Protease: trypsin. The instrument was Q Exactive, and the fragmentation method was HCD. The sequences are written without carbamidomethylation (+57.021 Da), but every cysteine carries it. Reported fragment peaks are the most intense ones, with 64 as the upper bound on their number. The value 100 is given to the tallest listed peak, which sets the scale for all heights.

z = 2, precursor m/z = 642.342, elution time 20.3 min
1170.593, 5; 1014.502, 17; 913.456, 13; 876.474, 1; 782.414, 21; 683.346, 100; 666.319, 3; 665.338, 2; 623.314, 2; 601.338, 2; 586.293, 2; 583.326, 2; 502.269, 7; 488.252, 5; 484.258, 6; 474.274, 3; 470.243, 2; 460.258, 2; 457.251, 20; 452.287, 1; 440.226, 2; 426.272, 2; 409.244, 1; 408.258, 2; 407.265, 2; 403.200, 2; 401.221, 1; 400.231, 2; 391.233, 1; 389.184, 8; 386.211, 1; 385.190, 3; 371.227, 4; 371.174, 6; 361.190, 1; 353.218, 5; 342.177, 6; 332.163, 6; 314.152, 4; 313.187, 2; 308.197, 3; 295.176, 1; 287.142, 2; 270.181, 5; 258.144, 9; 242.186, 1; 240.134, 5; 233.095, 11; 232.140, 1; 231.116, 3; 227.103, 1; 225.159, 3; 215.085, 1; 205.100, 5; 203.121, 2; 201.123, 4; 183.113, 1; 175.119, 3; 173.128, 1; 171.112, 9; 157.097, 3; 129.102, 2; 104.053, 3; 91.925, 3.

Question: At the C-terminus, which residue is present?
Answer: Arginine [R].

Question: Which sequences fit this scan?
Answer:
* IGVTMVPEGPAGR (0.99)

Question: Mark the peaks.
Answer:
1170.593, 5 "y12"; 1014.502, 17 "y10"; 913.456, 13 "y9"; 876.474, 1 "none"; 782.414, 21 "y8"; 683.346, 100 "y7"; 666.319, 3 "y7-NH3"; 665.338, 2 "y7-H2O"; 623.314, 2 "none"; 601.338, 2 "b6"; 586.293, 2 "y6"; 583.326, 2 "b6-H2O"; 502.269, 7 "b5"; 488.252, 5 "none"; 484.258, 6 "b5-H2O"; 474.274, 3 "a5"; 470.243, 2 "none"; 460.258, 2 "none"; 457.251, 20 "y5"; 452.287, 1 "none"; 440.226, 2 "y5-NH3"; 426.272, 2 "none"; 409.244, 1 "none"; 408.258, 2 "none"; 407.265, 2 "none"; 403.200, 2 "none"; 401.221, 1 "none"; 400.231, 2 "y4"; 391.233, 1 "none"; 389.184, 8 "GVTM internal"; 386.211, 1 "none"; 385.190, 3 "none"; 371.227, 4 "b4"; 371.174, 6 "none"; 361.190, 1 "none"; 353.218, 5 "b4-H2O"; 342.177, 6 "y7++"; 332.163, 6 "VTM internal"; 314.152, 4 "VTM-H2O internal"; 313.187, 2 "none"; 308.197, 3 "none"; 295.176, 1 "none"; 287.142, 2 "none"; 270.181, 5 "b3"; 258.144, 9 "GVT internal"; 242.186, 1 "a3"; 240.134, 5 "GVT-H2O internal"; 233.095, 11 "TM internal"; 232.140, 1 "y2"; 231.116, 3 "MV internal"; 227.103, 1 "PE internal"; 225.159, 3 "none"; 215.085, 1 "TM-H2O internal"; 205.100, 5 "TM-CO internal"; 203.121, 2 "MV-CO internal"; 201.123, 4 "VT internal"; 183.113, 1 "VT-H2O internal"; 175.119, 3 "y1"; 173.128, 1 "VT-CO internal"; 171.112, 9 "b2"; 157.097, 3 "GV internal"; 129.102, 2 "GV-CO internal"; 104.053, 3 "Imm-M"; 91.925, 3 "none".

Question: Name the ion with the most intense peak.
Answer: The peak at m/z 683.346 is y7: the last 7 residues (PEGPAGR), charge 1+.

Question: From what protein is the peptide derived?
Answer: Extracellular solute-binding protein family 1 (Cthe_1020, A3DE73, Acetivibrio thermocellus), residues 316 to 328.